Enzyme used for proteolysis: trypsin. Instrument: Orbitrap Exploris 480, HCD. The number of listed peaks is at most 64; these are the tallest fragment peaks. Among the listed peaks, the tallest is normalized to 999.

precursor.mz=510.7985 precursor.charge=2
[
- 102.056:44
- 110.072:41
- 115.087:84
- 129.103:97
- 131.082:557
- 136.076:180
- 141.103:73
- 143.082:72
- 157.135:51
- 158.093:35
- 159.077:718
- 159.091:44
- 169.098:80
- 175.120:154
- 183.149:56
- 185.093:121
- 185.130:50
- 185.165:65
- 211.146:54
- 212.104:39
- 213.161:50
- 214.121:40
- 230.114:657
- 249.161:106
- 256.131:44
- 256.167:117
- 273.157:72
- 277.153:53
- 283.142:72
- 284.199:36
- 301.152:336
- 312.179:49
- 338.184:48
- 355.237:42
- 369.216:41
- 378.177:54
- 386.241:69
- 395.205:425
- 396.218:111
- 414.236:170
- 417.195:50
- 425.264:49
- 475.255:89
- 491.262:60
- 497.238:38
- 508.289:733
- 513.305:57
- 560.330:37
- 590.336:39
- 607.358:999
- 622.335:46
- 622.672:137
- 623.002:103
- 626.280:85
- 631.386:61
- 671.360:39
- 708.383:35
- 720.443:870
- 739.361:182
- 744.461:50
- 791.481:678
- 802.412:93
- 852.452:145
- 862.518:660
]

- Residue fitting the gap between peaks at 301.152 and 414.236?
  The spacing of 113.084 matches leucine or isoleucine (L/I), whose residue mass is 113.084.

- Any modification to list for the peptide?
  No.

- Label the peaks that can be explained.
  115.087 -> int AA-28 | 131.082 -> a2 | 136.076 -> immonium Y | 143.082 -> int AA | 157.135 -> int AL-28 | 158.093 -> y1-17 | 159.077 -> b2 | 175.120 -> y1 | 185.130 -> int AL | 185.165 -> int LV-28 | 212.104 -> b3-18 | 213.161 -> int LV | 214.121 -> int AAA | 230.114 -> b3 | 256.167 -> int AAL | 273.157 -> a4 | 283.142 -> b4-18 | 284.199 -> int ALV | 301.152 -> b4 | 338.184 -> y2 | 355.237 -> int AALV | 378.177 -> y3-17 | 386.241 -> a5 | 395.205 -> y3 | 414.236 -> b5 | 491.262 -> y4-17 | 508.289 -> y4 | 513.305 -> b6 | 590.336 -> y5-17 | 607.358 -> y5 | 720.443 -> y6 | 791.481 -> y7 | 862.518 -> y8

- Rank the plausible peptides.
  SAAALVLGYR
Confidence: 99%
Close rivals: nothing close

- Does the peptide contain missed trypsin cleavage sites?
  None present.

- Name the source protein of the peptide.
  Cobyrinate a,c-diamide synthase (cbiA, A0A1M6B9Z2, Desulfofundulus thermosubterraneus), residues 128 to 137.

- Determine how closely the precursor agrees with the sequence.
  We calculate m/z 510.7955, so the error is +5.9 ppm.

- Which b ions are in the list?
  b2, b3, b4, b5 and b6.